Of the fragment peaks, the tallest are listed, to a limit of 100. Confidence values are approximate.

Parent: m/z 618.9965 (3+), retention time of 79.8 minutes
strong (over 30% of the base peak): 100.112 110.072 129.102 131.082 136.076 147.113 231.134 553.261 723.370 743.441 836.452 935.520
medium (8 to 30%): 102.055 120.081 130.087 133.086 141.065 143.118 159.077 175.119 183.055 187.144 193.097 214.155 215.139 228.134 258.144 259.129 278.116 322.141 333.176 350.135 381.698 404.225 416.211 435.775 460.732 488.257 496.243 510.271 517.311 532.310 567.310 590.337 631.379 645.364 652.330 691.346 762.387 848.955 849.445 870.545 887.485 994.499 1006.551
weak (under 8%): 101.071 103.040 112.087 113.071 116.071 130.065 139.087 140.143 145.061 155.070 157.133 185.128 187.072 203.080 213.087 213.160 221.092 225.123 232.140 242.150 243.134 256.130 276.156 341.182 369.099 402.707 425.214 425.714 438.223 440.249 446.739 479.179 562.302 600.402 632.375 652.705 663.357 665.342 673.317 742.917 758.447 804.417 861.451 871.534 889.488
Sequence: (+57.02)-TPDKVNHAVLAVGYGEK
Probability: 0.85
Elemental formula: C82H131N23O26; Share of listed intensity explained: 49%; Backbone bonds with an ion: 13 of 16; Protein's organism: Homo sapiens; Precursor neutral mass: 1853.968 Da
Fragment ions: 129.102: y1-H2O; 131.082: a1; 836.452: y8; 136.076: Imm-Y; 553.261: y5; 935.520: y9; 110.072: Imm-H; 723.370: y7; 147.113: y1; 333.176: y3; 460.732: b8²⁺; 130.087: y1-NH3; 652.330: y6; 259.129: y2-NH3; 228.134: a2; 1006.551: y10; 416.211: b7-H2O²⁺; 350.135: internal YGE; 510.271: b9²⁺; 848.955: y16²⁺; 496.243: y4; 159.077: b1; 278.116: internal GYG; 102.055: Imm-E; 258.144: y2-H2O; 425.714: b7²⁺ 13C; 425.214: b7²⁺; 742.917: y14²⁺; 276.156: y2; 341.182: internal PDK; 440.249: internal PDKV; 256.130: b2

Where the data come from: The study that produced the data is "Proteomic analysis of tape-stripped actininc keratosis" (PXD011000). Taxon: Homo sapiens. Sample details: material: skin stratum corneum (tape strip); clinical group: normal skin. The digest was prepared with trypsin. Spectra from Q Exactive, fragmentation method HCD.